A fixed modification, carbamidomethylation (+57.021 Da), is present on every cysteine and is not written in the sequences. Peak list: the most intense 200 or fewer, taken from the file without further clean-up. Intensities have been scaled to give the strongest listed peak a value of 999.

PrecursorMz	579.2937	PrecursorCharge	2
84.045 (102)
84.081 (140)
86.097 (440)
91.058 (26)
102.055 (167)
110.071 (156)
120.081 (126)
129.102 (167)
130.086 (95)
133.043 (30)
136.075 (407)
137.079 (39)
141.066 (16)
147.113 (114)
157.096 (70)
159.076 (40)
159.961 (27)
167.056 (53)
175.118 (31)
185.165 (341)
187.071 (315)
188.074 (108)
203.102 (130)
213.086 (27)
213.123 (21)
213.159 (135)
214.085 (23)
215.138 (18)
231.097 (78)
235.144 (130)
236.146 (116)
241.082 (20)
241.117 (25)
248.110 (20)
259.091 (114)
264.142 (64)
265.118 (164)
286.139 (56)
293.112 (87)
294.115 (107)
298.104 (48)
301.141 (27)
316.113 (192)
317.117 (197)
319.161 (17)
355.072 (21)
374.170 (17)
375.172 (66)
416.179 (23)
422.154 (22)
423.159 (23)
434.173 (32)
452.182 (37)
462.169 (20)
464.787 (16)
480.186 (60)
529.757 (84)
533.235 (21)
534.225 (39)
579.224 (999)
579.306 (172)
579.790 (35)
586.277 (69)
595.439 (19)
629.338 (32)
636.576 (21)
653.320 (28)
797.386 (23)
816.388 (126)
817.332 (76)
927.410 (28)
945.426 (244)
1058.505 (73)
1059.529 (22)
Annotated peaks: L/I immonium 86.097, Y immonium 136.075, a(2) 185.165, y(7) 945.426, y(1)-H2O 129.102, E immonium 102.055, K-NH3 immonium 84.081, b(2) 213.159, y(6) 816.388, y(1) 147.113, E-H2O immonium 84.045, y(1)-NH3 130.086, y(8)²⁺ 529.757, y(8) 1058.505, Y immonium M+1 137.079, y(5) 653.320, y(7)-H2O 927.410
Peptide: VLEYLNQEK, carrying a sodium ion in place of a proton (+21.982 Da) at an undetermined site, probability 0.90
Source protein: Secretogranin-2 (SCG2, P13521)
Residues: 593-601
Precursor neutral mass: 1156.573 Da

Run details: The sample comes from Homo sapiens. Recorded for this sample: material: cerebrospinal fluid. The digestion used trypsin. The experiment used Q Exactive as its mass spectrometer. Multiply charged fragments may be listed at their singly charged m/z, since the data were charge-deconvoluted.